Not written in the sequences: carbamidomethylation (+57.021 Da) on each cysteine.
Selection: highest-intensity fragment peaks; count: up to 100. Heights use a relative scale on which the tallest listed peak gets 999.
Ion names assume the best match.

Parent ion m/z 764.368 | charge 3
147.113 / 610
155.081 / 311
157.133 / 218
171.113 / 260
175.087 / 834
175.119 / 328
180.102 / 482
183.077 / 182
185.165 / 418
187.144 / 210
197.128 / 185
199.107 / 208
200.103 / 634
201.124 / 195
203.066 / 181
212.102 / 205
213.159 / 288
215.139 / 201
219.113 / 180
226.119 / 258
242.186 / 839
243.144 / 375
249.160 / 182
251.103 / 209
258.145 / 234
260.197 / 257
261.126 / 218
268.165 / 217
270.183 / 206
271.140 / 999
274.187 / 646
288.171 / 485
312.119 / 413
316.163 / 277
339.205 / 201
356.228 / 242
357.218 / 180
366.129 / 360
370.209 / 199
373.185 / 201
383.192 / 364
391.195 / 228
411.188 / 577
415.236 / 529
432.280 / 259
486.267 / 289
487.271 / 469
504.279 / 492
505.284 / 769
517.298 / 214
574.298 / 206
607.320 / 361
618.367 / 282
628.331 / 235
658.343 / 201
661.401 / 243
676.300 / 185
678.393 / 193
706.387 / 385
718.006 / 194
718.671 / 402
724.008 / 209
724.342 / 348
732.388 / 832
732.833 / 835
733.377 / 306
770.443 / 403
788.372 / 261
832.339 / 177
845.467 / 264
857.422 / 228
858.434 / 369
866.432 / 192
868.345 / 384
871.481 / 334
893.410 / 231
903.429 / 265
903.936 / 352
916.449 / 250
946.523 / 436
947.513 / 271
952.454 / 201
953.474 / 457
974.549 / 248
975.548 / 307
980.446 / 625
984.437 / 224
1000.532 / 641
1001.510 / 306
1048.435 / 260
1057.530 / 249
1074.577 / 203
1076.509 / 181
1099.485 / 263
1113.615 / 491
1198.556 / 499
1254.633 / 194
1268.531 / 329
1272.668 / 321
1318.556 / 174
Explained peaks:
175.119 y1 +R
274.187 y2 +V
574.298 y5 +QGD
893.410 y8 +TAM[+15.9949]
980.446 y9 +S
183.077 b2 +[-17.0265]-QA
312.119 b3 +E
411.188 b4 +V
952.454 b9
1099.485 b10 +M[+15.9949]
1198.556 b11 +V
916.449 y9-CH4SO
1076.509 y10-NH3
155.081 a2
383.192 a4
Sequence: [-17.0265]-QAEVLGYHAM[+15.9949]VLSTAM[+15.9949]QGDVR
Match probability: 0.90
Also possible: -
Modified residues: cyclisation to pyroglutamate on the N-terminus, oxidation on M10 and oxidation on M16; Calculated monoisotopic mass: 2290.0722 Da; Cleavages seen: 11 of 20; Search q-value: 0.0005; Neutral mass: 2290.082 Da

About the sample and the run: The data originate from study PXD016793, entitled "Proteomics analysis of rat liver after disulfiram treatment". This one is from Rattus norvegicus. Sample conditions: strain: Sprague-Dawley; material: liver; treatment: disulfiram; dose: 100 mg/kg body weight; medium: standard diet; time: 12 weeks. Protease used: trypsin. Instrument used: Q Exactive. Fragmentation used: HCD.